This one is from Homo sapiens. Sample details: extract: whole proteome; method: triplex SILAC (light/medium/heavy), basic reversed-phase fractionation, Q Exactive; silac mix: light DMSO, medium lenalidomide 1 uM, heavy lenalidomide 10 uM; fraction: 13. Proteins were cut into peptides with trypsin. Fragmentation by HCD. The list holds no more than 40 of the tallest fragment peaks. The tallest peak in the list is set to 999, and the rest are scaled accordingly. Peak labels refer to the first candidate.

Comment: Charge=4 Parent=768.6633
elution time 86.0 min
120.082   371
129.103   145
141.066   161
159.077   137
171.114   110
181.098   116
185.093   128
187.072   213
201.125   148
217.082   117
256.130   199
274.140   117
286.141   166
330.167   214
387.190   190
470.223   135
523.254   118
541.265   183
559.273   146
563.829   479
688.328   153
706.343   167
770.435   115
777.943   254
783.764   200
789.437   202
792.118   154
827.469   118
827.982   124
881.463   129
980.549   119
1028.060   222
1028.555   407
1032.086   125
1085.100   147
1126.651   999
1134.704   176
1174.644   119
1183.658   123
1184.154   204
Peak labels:
mz,ion
1126.651,y10
563.829,y10^2
1028.555,y19^2 M+1
120.082,immonium F
777.943,y14^2
1028.060,y19^2
330.167,internal SEL
187.072,b2
1184.154,y22^2 M+1
789.437,y22^3
256.130,internal TTA-H2O
387.190,b4
541.265,b6-H2O
706.343,b7
286.141,b3
688.328,b7-H2O
201.125,internal VT
559.273,b6
129.103,y1-H2O
159.077,a2
470.223,b5-H2O
1183.658,y22^2
1174.644,y22-H2O^2
827.469,y15^2
274.140,internal TTA
217.082,internal TD
171.114,internal LG
Proposed peptides:
  ADVTTAFPTLGTDQVSELVPGKEELNIVK | 0.90
Mods: none
Mass error: +5.4 ppm
Explained intensity: 77%
Protein match: Eukaryotic translation initiation factor 2D (EIF2D, P41214)
Position in protein: 24-52
Species: Homo sapiens
Neutral mass: 3070.624 Da
Stretches of unproven order: A1-D2, T5-A6, P8-L10, G11-Q14, S16-V19, P20-K29